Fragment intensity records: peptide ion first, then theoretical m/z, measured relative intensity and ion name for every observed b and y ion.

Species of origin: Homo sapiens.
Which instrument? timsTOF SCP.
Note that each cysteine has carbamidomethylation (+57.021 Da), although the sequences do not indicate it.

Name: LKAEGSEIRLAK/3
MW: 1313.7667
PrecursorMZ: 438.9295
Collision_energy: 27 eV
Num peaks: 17
242.186 37 b2
300.713 60 y5++
313.223 47 b3
331.234 36 y3
408.751 58 y7++
414.727 24 b8++
437.261 52 y8++
487.335 36 y4
492.777 50 b9++
501.783 29 y9++
537.301 100 y10++
600.419 39 y5
601.349 43 y11++
729.462 30 y6
816.494 32 y7
873.515 28 y8
1002.558 24 y9

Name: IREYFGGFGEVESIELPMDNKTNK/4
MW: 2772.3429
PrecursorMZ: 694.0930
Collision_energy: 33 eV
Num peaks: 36
261.156 82 y2
399.235 34 b3
412.208 76 b7++
425.708 100 y7++
474.234 64 y8++
485.743 77 b8++
490.298 19 y4
514.253 62 b9++
530.776 81 y9++
562.298 54 b4
578.775 73 b10++
595.298 50 y10++
604.341 49 y5
651.840 36 y11++
695.356 50 y12++
709.367 32 b5
719.368 43 y6
759.877 57 y13++
766.388 24 b6
809.411 59 y14++
823.410 43 b7
850.409 20 y7
873.933 52 y15++
902.443 39 y16++
947.461 50 y8
970.478 30 b8
975.977 42 y17++
1004.488 12 y18++
1027.500 30 b9
1032.999 35 y19++
1060.546 26 y9
1085.512 33 b19++
1106.533 29 y20++
1156.542 34 b10
1189.588 67 y10
1255.611 29 b11

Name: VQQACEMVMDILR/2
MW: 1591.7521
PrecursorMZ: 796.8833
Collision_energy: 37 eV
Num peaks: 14
288.203 16 y2
356.193 31 b3
401.287 61 y3
427.230 100 b4
516.314 18 y4
647.354 34 y5
716.303 61 b6
746.423 54 y6
847.344 98 b7
877.463 63 y7
946.412 63 b8
1006.506 89 y8
1166.537 48 y9
1365.632 8 y11

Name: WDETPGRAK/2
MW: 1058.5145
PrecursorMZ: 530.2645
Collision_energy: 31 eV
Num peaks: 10
302.114 25 b2
431.156 50 b3
431.272 16 y4
528.325 100 y5
532.204 16 b4
629.373 27 y6
758.416 69 y7
842.379 18 b7
873.442 32 y8
913.416 23 b8

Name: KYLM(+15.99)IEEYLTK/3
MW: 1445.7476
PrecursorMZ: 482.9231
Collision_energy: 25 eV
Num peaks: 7
361.245 82 y3
405.250 100 b3
524.308 8 y4
552.285 16 b4
653.350 57 y5
665.369 38 b5
782.393 25 y6